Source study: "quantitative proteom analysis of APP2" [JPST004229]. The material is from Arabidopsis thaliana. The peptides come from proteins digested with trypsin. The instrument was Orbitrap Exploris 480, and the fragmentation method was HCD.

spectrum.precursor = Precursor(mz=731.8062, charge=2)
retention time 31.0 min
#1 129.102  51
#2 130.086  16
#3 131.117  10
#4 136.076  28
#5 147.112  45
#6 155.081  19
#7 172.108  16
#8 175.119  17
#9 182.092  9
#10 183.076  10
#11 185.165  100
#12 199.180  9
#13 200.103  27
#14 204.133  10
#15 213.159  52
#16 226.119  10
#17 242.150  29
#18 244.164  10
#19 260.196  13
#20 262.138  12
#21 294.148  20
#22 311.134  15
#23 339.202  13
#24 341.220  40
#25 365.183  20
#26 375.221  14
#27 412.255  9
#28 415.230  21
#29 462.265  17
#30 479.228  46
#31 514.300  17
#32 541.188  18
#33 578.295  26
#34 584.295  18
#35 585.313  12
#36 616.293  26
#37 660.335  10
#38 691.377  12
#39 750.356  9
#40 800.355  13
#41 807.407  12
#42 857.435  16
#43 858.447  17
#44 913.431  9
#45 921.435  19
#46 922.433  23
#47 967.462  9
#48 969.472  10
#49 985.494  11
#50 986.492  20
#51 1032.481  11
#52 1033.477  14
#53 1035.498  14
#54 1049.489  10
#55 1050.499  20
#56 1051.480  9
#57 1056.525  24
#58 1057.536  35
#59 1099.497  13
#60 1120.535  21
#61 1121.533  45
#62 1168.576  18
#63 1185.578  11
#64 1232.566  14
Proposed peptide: TDM[+15.9949]GELYDM[+15.9949]DIK (probable)
Mods: oxidation on M3 and oxidation on M9
Elemental formula: C60H95N13O25S2
Theoretical neutral mass: 1461.6003 Da
Error: -1.7 ppm
Cleavages seen: 6 of 11
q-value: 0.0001
Stretches of unproven order: T1-M3, G4-E5, Y7-M9
Peak annotations: 147.112: y_1 | 260.196: y_2 | 375.221: y_3 | 800.355: y_6 | 913.431: y_7 | 1099.497: y_9 | 129.102: y_1-18 | 130.086: y_1-17 | 1035.498: y_9-64 | 136.076: imm(Y)
Probably co-isolated: VLQAQDDIVNAM[+15.9949]K (2+, m/z 730.87): 213.159: b_2 | 294.148: y_2 | 341.220: b_3 | 365.183: y_3 | 412.255: b_4 | 479.228: y_4 | 578.295: y_5 | 691.377: y_6 | 921.435: y_8 | 1049.489: y_9